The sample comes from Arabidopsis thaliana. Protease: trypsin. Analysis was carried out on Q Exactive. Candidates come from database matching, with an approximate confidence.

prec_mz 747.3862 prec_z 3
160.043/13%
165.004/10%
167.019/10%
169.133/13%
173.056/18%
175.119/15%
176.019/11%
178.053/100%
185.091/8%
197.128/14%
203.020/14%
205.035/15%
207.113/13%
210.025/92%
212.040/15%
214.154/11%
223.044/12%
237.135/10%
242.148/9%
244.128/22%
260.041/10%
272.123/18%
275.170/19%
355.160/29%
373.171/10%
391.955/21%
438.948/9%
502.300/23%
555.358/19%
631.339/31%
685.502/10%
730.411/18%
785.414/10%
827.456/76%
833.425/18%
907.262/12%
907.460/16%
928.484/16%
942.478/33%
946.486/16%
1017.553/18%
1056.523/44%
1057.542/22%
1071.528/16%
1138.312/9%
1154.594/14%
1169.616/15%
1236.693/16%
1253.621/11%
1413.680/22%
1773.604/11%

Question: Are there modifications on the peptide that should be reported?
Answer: No.

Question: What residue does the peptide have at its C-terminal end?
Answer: The residue is lysine (K).

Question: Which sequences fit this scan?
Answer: DGVTVAREVELEDPVENIGAK [99%]

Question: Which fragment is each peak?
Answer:
173.06 → b2
242.15 → IGA internal
244.13 → a3
272.12 → b3
275.17 → y3
355.16 → b4-H2O
373.17 → b4
502.30 → y5
631.34 → y6
730.41 → y7
827.46 → y8
942.48 → y9
1056.52 → b10
1071.53 → y10
1169.62 → b11
1413.68 → b13

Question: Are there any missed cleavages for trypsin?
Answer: 1 missed: after R7.

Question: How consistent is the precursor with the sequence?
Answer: m/z (calc) = 747.3850; error = +1.6 ppm.

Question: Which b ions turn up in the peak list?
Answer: b2, b3, b4, b10, b11 and b13.